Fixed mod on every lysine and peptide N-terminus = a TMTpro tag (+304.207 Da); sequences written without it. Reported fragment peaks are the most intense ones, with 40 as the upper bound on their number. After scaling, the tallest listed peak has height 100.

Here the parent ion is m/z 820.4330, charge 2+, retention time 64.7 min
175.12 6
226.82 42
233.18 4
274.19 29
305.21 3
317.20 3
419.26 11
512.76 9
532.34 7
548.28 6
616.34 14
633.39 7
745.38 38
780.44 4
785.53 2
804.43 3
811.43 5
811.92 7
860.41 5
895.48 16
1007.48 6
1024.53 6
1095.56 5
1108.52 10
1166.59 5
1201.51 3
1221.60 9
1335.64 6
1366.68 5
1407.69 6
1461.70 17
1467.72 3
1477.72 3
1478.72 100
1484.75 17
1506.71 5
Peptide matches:
1. NLTFDEAAAEVR | very high, 99%
Theoretical neutral mass: 1638.8538 Da | Bonds covered: 10 of 11 | Measured neutral mass: 1638.851 Da
Matched peaks: {"y1+": 175.12, "y2+": 274.19, "y6+": 616.34, "y7+": 745.38, "y8+": 860.41, "y9+": 1007.48, "y10+": 1108.52, "y11+": 1221.60, "b1+": 419.26, "b2+": 532.34, "b3+": 633.39, "b5+": 895.48, "b6+": 1024.53, "b7+": 1095.56, "b8+": 1166.59, "b10+": 1366.68, "precursor-H2O++": 811.43, "precursor-NH3++": 811.92, "cleaved tag": 305.21}

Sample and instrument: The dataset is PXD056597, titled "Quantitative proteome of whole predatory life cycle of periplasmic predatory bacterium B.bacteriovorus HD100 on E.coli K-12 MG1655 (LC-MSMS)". Biological source: Bdellovibrio bacteriovorus HD100. Recorded for this sample: strain: HD100 and K-12 MG1655; material: cell pellet; genotype: wild type; medium: Ca/HEPES buffer. The digesting enzyme was trypsin. The spectra were recorded on Orbitrap Fusion Lumos.